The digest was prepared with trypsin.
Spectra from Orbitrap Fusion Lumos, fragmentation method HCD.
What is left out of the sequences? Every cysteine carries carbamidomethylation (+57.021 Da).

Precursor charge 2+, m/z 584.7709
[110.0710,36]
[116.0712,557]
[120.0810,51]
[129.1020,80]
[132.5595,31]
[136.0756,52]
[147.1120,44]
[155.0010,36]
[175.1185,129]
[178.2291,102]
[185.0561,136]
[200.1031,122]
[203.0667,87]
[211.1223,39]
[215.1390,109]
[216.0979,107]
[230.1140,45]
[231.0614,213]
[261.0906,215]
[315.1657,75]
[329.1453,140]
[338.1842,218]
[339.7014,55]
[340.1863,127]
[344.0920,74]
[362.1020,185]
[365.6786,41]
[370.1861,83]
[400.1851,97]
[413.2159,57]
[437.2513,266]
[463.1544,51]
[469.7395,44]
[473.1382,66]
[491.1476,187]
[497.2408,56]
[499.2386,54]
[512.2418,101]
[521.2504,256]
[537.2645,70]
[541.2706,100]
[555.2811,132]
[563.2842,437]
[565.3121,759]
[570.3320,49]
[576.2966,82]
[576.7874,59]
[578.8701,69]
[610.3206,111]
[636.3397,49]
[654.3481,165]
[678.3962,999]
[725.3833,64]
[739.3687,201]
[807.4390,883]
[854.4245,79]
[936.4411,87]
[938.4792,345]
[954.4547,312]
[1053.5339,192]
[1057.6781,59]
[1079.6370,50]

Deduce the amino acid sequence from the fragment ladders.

A neutral mass of 1167.527 Da follows from the precursor at m/z 584.7709 with charge 2+.

The y series goes from the C-terminus, and its starting value is water plus a proton (19.018):
y1 175.1185: +156.1007 = R
y2 338.1842: +163.0657 = Y
y3 437.2513: +99.0671 = V
y4 565.3121: +128.0608 = Q
y5 678.3962: +113.0841 = L/I
y6 807.4390: +129.0428 = E
y7 938.4792: +131.0402 = M
Whole peptide (MH+) minus the last y ion: 230.06 = a gap consistent with D + D

b series, reading in from the N-terminus, initial value a proton (1.007):
b2 231.0614: +230.0541 = a gap consistent with D + D
b3 362.1020: +131.0406 = M
b4 491.1476: +129.0456 = E

So far the sequence reads [230.0541]MELQVYR, with masses in place of the unread parts. Mass does not tell L from I, so L stands for either.

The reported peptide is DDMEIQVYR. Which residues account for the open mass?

- DD: calculated 230.054, observed 230.0541
Calculated mass 1167.523 Da; observed 1167.527 Da.

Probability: 99%
Peak annotations: {"136.0756": "Y immonium", "175.1185": "y1", "203.0667": "a2", "231.0614": "b2", "261.0906": "ME internal", "338.1842": "y2", "339.7014": "y5^2", "344.0920": "b3-H2O", "362.1020": "b3", "437.2513": "y3", "463.1544": "a4", "469.7395": "y7^2", "473.1382": "b4-H2O", "491.1476": "b4", "565.3121": "y4", "678.3962": "y5", "807.4390": "y6", "938.4792": "y7"}